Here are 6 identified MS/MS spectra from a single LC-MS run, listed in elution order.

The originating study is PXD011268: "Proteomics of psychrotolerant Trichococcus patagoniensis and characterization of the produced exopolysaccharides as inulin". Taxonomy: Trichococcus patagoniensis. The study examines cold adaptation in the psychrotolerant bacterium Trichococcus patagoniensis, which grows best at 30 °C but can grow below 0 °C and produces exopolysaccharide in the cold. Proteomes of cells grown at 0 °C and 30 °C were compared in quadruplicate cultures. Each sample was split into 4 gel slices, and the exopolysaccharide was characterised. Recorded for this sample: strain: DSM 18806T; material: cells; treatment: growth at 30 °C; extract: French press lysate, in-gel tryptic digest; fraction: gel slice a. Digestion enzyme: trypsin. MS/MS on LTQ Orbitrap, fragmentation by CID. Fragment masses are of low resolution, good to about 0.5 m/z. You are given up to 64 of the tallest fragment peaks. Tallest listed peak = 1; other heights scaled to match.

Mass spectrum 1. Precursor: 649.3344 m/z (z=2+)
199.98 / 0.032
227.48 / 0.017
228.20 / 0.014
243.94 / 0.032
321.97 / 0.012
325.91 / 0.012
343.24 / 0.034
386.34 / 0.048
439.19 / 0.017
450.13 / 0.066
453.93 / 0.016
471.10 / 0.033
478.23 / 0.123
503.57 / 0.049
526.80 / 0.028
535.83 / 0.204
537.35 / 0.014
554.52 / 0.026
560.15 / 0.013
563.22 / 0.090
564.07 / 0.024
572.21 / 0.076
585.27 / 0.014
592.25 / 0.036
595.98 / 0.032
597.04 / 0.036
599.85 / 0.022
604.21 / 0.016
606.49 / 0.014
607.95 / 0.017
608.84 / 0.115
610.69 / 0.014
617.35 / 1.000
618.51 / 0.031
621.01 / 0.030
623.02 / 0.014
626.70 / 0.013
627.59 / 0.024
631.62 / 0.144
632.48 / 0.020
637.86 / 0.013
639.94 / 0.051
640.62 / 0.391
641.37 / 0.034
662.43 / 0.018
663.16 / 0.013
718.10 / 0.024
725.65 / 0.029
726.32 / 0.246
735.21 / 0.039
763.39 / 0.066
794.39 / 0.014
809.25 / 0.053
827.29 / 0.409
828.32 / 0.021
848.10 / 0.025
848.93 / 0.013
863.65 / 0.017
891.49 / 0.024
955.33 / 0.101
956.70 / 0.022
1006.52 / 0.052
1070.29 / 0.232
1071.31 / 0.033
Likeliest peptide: NIDKTYIQM[Oxidation]R (prob. 99%)
From protein: tRNA uridine 5-carboxymethylaminomethyl modification enzyme MnmG (mnmG, A0A2T5IIG2)
Protein's organism: Trichococcus patagoniensis
Observed mass: 1296.654 Da
Peak identities: 827.29 y6, 640.62 p-H2O(2+), 726.32 y5, 1070.29 y8, 535.83 y8(2+), 478.23 y7(2+), 955.33 y7, 563.22 y4, 572.21 b5, 450.13 y3, 809.25 y6-H2O, 735.21 b6, 592.25 y9(2+), 343.24 b3, 471.10 b4, 1071.31 y8+i, 199.98 a2, 564.07 y4+i, 718.10 b6-NH3, 828.32 y6+i

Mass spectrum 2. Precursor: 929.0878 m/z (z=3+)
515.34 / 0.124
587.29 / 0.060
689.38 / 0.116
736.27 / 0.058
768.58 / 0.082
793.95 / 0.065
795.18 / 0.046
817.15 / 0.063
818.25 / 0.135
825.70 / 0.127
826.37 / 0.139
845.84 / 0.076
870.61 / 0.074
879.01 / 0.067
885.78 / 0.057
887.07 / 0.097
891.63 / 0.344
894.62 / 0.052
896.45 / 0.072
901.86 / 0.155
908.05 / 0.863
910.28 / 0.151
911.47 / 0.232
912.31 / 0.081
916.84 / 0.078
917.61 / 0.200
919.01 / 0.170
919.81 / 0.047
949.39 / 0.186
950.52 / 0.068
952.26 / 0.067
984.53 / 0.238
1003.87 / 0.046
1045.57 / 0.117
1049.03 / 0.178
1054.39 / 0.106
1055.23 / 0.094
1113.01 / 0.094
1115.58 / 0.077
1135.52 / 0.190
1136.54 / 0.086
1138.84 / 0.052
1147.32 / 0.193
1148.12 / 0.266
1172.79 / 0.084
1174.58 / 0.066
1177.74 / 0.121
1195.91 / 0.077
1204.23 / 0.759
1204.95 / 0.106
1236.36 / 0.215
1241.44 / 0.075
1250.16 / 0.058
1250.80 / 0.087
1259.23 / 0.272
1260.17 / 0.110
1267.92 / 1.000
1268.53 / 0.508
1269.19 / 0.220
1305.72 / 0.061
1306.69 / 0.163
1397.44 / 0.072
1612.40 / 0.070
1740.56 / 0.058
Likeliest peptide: IHKIGETHEGASQM[Oxidation]DWMEQEQER (prob. 99%)
From protein: Elongation factor G (fusA, A0A2T5IP98)
Protein's organism: Trichococcus patagoniensis
Observed mass: 2784.242 Da
Peak identities: 1267.92 y21(2+), 1204.23 y20(2+), 891.63 y22(3+), 1259.23 y21-H2O(2+), 984.53 b17(2+), 1147.32 y19(2+), 1135.52 y8, 949.39 y7, 1049.03 b18(2+), 919.01 b16(2+), 826.37 b15(2+), 818.25 y6, 1177.74 b20(2+), 1045.57 b9, 689.38 y5, 1054.39 y17(2+), 1113.01 b19(2+), 1136.54 y8+i, 768.58 b14(2+), 845.84 y21(3+), 1241.44 b21(2+), 1397.44 y10, 950.52 y7+i, 587.29 b11(2+), 1740.56 y14, 1003.87 y16(2+)

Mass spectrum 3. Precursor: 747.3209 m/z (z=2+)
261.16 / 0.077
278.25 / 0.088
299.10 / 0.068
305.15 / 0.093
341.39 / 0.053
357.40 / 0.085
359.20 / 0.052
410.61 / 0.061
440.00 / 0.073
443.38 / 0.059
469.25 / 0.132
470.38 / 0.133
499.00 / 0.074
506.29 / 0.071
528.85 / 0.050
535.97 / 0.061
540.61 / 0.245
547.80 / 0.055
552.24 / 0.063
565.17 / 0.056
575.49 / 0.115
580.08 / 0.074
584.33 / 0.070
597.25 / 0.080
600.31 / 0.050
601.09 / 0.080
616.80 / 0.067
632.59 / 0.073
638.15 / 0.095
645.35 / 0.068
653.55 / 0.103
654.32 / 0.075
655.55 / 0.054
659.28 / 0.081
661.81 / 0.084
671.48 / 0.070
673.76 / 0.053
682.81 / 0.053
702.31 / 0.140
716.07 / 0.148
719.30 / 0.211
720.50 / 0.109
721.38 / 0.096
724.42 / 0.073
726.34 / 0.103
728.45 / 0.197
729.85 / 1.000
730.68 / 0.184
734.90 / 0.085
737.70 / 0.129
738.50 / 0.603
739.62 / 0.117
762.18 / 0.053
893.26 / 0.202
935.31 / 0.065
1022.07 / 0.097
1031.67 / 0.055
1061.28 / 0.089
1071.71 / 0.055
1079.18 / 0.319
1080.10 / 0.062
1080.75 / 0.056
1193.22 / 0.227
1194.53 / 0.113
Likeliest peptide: WNNGEMTEEEVR (prob. 99%)
From protein: Dihydroxy-acid dehydratase (ilvD, A0A2T5IEG6)
Protein's organism: Trichococcus patagoniensis
Observed mass: 1492.627 Da
Peak identities: 738.50 p-H2O(2+), 1079.18 y9, 1193.22 y10, 893.26 y7, 1022.07 y8, 1061.28 y9-H2O, 597.25 y10(2+), 601.09 b5, 1080.10 y9+i, 762.18 y6

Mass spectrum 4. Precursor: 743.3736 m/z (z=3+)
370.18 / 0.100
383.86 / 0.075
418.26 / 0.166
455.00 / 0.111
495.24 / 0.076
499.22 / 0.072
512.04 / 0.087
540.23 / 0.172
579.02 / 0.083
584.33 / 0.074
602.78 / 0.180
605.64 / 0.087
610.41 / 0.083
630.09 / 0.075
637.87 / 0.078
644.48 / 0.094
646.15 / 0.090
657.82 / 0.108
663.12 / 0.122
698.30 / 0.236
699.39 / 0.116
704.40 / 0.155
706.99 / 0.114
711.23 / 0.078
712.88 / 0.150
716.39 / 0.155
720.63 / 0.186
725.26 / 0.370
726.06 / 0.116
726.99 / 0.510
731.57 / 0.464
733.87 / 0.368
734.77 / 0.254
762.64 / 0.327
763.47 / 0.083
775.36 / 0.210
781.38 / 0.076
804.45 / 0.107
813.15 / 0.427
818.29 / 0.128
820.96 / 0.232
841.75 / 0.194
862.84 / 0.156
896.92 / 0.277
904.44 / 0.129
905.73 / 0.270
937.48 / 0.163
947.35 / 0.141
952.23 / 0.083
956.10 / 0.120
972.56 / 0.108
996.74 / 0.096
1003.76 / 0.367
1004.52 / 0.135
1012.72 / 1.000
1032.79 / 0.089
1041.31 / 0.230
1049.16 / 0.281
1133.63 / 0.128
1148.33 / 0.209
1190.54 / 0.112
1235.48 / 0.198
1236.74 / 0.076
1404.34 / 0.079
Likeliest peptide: ANGVHTIMITGDNEATGQTIGK (prob. 99%)
From protein: Cd2+/Zn2+-exporting ATPase (C8U37_105125, A0A2T5IN32)
Protein's organism: Trichococcus patagoniensis
Observed mass: 2227.099 Da
Peak identities: 1012.72 b20(2+), 726.99 b14(2+), 813.15 b16(2+), 762.64 b15(2+), 896.92 b18-H2O(2+), 775.36 y8, 841.75 b17(2+), 418.26 y4, 937.48 b9, 704.40 y7, 904.44 y9, 1133.63 y11, 1190.54 y12, 804.45 b16-H2O(2+), 646.15 y13(2+), 605.64 b12(2+)

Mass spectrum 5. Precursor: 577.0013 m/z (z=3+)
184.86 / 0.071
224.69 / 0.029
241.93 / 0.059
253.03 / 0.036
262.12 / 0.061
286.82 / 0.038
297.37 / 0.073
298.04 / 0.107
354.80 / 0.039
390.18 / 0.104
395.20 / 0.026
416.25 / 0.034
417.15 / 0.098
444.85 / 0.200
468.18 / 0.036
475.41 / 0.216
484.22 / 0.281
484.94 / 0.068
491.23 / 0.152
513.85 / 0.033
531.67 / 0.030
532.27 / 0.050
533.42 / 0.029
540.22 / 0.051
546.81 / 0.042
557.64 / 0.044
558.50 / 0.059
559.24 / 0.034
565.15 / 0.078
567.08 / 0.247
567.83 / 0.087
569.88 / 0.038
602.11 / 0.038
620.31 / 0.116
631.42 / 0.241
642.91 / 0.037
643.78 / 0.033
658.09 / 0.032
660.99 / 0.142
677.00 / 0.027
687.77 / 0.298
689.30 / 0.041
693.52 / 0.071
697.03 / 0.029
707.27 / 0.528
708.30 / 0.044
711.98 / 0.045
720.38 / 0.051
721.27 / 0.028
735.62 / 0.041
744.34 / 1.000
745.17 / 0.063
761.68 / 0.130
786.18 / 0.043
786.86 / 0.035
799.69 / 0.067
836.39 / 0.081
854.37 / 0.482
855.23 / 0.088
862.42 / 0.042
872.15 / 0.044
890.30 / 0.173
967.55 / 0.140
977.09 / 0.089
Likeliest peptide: IQLIGTKLTSGQGIGDK (prob. 90%)
From protein: Pyruvate kinase (C8U37_10753, A0A2T5ILI6)
Protein's organism: Trichococcus patagoniensis
Observed mass: 1727.982 Da
Peak identities: 744.34 y15(2+), 687.77 y14(2+), 631.42 y13(2+), 484.94 b9(2+), 262.12 y2, 862.42 y9, 468.18 b4

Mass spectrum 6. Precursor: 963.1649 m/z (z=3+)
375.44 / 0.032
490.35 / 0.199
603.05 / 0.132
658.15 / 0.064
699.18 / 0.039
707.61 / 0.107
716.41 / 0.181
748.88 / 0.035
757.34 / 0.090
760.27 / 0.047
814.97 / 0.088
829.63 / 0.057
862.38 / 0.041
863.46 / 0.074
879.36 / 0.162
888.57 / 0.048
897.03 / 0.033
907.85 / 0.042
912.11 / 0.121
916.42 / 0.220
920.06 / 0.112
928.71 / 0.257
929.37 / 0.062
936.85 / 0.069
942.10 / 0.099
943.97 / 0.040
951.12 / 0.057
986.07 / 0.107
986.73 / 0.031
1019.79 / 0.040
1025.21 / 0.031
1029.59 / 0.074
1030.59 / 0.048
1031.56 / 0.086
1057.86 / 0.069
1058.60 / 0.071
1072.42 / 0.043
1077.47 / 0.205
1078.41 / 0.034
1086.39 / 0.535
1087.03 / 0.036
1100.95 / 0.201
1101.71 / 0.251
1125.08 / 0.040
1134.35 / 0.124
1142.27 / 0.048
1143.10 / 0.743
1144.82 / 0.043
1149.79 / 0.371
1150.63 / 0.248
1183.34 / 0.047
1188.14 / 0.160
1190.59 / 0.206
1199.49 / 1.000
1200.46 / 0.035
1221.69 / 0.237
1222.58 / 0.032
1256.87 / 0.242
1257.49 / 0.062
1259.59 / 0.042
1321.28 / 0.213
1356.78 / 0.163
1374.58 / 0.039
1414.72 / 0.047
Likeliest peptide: NQM[Oxidation]VQRPLNFAVVDEVDSILIDEAR (prob. 99%)
From protein: Protein translocase subunit SecA (secA, A0A2T5IMH3)
Protein's organism: Trichococcus patagoniensis
Observed mass: 2886.473 Da
Peak identities: 1199.49 b21(2+), 1143.10 b20(2+), 1086.39 b19(2+), 928.71 b16(2+), 1256.87 b22(2+), 916.42 y8, 1190.59 b21-H2O(2+), 1077.47 b19-H2O(2+), 490.35 y4, 716.41 y6, 879.36 b15(2+), 603.05 y5, 1134.35 b20-H2O(2+), 920.06 b16-H2O(2+), 707.61 b12(2+), 757.34 b13(2+), 814.97 b14(2+), 1031.56 y9, 829.63 y7, 1414.72 b12, 1259.59 y11, 1374.58 y12, 986.73 b17(2+)